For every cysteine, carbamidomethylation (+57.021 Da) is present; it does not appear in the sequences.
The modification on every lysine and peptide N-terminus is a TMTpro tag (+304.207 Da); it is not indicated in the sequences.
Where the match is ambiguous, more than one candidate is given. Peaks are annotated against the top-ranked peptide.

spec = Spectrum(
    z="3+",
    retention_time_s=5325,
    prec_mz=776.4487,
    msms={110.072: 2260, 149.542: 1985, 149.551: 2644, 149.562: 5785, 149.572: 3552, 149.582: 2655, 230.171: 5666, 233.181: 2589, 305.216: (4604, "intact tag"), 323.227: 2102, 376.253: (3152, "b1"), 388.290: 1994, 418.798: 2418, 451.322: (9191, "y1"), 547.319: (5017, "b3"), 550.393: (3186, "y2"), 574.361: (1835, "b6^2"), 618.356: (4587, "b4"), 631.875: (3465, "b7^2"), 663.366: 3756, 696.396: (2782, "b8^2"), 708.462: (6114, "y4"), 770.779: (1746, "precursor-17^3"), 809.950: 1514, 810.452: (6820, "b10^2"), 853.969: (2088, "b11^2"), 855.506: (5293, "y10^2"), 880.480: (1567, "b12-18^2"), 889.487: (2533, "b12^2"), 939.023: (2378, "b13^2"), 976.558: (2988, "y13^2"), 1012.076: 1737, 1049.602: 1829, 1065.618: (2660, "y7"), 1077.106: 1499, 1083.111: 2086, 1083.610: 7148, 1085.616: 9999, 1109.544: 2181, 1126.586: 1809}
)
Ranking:
1. AGNAPKDEIDSAVK: 0.99
Mods: only the fixed ones; Chemical formula: C83[13C]21H174N20[15N]6O32; Calculated mass: 2326.3314 Da; Intensity explained: 52%; Backbone bonds with an ion: 10 of 13; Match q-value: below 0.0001; From protein: Tryptophan--tRNA ligase, cytoplasmic (Wars1, P32921); Protein positions: 32-45; Protein's organism: Mus musculus; Precursor neutral mass: 2326.324 Da

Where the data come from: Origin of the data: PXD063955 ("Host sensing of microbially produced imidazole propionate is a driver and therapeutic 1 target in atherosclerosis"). Biological source: Mus musculus. Digestion was done with trypsin. Peptides were fragmented with HCD and the spectra were recorded on Orbitrap Fusion.